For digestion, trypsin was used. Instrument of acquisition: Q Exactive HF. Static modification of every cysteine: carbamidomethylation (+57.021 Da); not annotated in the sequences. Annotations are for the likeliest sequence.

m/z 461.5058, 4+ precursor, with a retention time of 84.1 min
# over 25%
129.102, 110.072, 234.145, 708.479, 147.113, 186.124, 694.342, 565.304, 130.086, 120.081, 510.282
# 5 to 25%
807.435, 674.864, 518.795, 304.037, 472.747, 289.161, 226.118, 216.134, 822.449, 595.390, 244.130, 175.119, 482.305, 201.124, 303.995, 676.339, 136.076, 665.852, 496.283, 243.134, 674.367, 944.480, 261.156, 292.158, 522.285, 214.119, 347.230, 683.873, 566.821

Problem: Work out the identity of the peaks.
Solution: 147.113 y1 +K | 234.145 y2 +S | 347.230 y3 +L | 565.304 y5 +SM | 694.342 y6 +E | 807.435 y7 +I | 944.480 y8 +H | 472.747 y8++ | 522.285 y9++ +V | 518.795 b9++ | 129.102 y1-H2O | 130.086 y1-NH3 | 216.134 y2-H2O | 676.339 y6-H2O | 292.158 b5-NH3++ | 510.282 b9-NH3++ | 566.821 b10-NH3++ | 674.367 b12-H2O++ | 674.864 b12-NH3++ | 201.124 SI internal | 243.134 IE internal | 244.130 DK internal | 110.072 imm H

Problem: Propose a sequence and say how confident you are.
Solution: KIDKDSIVHIESMLSK
ID confidence: confident

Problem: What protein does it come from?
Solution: Na+/Pi-cotransporter (HCBAA847_0495, A0AAI8MHT9), residues 525 to 540.